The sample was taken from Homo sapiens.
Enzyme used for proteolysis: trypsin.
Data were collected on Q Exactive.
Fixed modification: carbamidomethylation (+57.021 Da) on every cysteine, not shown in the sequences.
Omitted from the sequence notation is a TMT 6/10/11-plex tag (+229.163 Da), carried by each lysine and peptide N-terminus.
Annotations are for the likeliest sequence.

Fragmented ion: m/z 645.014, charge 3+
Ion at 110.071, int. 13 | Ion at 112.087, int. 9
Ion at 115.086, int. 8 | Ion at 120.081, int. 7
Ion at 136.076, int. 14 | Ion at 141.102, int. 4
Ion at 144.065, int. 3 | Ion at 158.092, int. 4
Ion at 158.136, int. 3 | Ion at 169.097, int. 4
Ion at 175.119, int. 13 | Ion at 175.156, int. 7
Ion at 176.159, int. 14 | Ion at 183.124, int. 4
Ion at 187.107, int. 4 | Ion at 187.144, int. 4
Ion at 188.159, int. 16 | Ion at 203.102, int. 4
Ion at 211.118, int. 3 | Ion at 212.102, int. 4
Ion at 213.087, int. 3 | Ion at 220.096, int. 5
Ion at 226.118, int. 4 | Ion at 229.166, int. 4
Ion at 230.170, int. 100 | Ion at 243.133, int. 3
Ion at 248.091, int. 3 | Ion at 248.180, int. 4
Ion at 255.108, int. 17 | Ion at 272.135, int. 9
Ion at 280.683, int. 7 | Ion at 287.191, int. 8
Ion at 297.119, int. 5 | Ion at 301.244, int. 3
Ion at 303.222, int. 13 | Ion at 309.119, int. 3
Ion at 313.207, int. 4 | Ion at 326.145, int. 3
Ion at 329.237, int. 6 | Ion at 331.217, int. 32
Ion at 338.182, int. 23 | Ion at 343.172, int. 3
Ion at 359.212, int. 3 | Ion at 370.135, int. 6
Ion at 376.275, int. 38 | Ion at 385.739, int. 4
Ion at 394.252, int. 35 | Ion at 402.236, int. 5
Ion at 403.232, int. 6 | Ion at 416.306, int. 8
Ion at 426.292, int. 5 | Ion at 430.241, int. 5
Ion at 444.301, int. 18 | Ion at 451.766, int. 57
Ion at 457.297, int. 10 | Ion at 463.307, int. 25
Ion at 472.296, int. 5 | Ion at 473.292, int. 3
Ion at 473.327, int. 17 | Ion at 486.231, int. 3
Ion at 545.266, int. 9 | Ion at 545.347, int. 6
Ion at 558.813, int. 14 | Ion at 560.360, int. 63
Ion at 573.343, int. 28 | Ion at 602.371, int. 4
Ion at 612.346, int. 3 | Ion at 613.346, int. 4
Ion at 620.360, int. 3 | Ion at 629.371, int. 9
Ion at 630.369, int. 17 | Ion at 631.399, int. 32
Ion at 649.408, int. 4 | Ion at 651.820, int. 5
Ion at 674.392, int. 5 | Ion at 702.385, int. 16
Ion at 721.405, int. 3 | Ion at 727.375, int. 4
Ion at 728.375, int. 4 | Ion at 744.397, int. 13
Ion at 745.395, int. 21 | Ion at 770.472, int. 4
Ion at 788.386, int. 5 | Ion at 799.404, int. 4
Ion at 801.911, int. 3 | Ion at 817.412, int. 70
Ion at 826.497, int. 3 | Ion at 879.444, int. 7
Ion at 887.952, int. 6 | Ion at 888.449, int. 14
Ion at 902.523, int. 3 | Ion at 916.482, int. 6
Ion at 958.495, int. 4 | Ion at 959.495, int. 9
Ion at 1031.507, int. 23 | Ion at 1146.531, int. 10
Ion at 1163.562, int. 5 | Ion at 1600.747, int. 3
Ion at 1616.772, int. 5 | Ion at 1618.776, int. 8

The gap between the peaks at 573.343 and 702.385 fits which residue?
The gap is 129.042, which matches glutamate (E), residue mass 129.043.

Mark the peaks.
y1 +K	376.275
y2 +S	463.307
y3 +P	560.360
y3^2	280.683
y4 +A	631.399
y5^2 +R	394.252
y6 +D	902.523
y6^2	451.766
y8^2 +VD	558.813
y12^2	801.911
b1 +T	331.217
b2 +L	444.301
b3 +E	573.343
b4 +E	702.385
b5 +D	817.412
b6 +V	916.482
b7 +D	1031.507
b8 +D	1146.531
b9^2 +R	651.820
y5-NH3	770.472
y5-NH3^2	385.739
b2-H2O	426.292
b5-H2O	799.404
a1	303.222
a2	416.306
a3	545.347
a4	674.392
int AP-CO	141.102
int AP	169.097
int LE	243.133
int DR	272.135
int DRA	343.172
int VDDR	486.231
immonium R-NH3	112.087
tag ion	230.170

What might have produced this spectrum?
TLEEDVDDRAPSK
ID confidence: secure

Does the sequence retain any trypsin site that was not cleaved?
The sequence shows 1: after R9.